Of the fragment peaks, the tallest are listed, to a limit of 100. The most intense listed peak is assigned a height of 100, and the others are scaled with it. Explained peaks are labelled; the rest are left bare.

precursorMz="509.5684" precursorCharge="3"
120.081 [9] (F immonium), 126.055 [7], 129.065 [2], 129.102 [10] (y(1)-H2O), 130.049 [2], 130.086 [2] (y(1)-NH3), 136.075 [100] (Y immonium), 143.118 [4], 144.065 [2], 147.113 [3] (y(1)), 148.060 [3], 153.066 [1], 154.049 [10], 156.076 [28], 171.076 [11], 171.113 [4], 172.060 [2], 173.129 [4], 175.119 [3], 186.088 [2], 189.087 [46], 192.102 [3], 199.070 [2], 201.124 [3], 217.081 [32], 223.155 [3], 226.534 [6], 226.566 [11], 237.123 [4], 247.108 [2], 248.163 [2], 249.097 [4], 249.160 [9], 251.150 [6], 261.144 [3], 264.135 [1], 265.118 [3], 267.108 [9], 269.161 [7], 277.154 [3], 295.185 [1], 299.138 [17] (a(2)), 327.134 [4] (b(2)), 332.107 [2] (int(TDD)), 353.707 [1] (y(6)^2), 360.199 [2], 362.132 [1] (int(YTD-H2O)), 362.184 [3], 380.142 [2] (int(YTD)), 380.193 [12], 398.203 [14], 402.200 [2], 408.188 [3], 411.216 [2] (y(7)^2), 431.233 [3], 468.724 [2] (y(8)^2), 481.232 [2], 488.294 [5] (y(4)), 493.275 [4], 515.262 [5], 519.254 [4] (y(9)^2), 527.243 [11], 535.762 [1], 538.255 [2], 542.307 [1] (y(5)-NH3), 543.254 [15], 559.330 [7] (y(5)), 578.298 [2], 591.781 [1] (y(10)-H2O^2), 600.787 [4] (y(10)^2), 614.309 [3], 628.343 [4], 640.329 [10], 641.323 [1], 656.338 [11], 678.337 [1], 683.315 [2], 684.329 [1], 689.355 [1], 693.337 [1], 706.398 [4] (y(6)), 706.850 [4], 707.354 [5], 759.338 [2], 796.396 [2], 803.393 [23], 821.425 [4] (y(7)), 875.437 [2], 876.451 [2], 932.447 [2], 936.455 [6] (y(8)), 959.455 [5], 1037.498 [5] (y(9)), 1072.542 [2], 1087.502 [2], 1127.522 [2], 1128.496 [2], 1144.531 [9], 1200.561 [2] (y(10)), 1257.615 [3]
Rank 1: YYYTDDFAGQRK (99%)
PTMs: none; Elemental formula: C70H95N17O22; Theoretical neutral mass: 1525.6838 Da; Explained intensity: 32%; Cleavages seen: 8 of 11; Source protein: Uncharacterized protein (Ferpe_0322, H9UAC0); Observed mass: 1525.683 Da; Order taken from the database: G9-R11

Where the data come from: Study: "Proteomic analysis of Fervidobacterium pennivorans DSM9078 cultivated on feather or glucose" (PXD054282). In terms of species, the sample is from Fervidobacterium pennivorans DSM 9078. Sample details: strain: DSM 9078; genome: CP003260. Proteins were cut into peptides with trypsin. Mass spectrometer: Orbitrap Exploris 480.